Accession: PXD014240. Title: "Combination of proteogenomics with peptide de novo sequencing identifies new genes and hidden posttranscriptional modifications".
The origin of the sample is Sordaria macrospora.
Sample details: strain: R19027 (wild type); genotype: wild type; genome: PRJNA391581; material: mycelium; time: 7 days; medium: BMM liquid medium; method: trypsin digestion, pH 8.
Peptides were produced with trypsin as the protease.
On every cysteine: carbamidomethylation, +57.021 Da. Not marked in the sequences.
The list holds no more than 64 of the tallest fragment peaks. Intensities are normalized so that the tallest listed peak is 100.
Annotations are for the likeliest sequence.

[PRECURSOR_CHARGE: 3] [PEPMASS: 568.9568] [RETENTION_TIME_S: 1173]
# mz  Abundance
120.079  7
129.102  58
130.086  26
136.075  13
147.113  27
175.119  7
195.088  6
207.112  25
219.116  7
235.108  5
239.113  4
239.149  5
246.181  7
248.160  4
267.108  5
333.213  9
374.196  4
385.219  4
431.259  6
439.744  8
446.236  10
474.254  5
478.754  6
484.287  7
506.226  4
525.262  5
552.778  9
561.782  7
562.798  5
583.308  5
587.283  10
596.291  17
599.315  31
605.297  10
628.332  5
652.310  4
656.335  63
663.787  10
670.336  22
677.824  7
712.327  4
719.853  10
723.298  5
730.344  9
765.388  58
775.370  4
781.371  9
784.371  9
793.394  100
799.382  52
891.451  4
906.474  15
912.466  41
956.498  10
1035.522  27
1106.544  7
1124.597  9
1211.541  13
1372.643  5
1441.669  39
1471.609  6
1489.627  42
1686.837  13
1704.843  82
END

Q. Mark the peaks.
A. 120.079: b2-NH3++, 129.102: y1-H2O, 130.086: y1-NH3, 136.075: immonium Y, 147.113: y1, 195.088: GH internal, 239.149: b2-NH3, 246.181: y2, 333.213: y3, 385.219: b3, 484.287: b4, 525.262: y9++, 552.778: b10-H2O++, 561.782: b10++, 583.308: y5, 596.291: b11-H2O++, 599.315: b5, 605.297: b11++, 652.310: y12-NH3++, 656.335: b6, 670.336: y6, 677.824: b12-H2O++, 730.344: b13++, 781.371: y7-H2O, 793.394: b7, 799.382: y7, 906.474: b8, 912.466: y8, 1035.522: b9, 1106.544: y10, 1372.643: b12, 1441.669: b13-H2O, 1704.843: precursor

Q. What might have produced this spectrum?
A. VREVN[+0.9840]GHIESSYSVK (confidence 99%)

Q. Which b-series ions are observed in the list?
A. b3, b4, b5, b6, b7, b8, b9, b10, b11, b12 and b13.

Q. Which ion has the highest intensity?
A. At m/z 793.394 the ion is b7, which denotes the first 7 residues (VREVNGH), charge 1+.

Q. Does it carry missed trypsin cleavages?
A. 1 found, after R2.

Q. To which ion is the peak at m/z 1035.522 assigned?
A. Ion: b9. m/z: 1035.522. Corresponds to the first 9 residues (VREVNGHIE), charge 1+.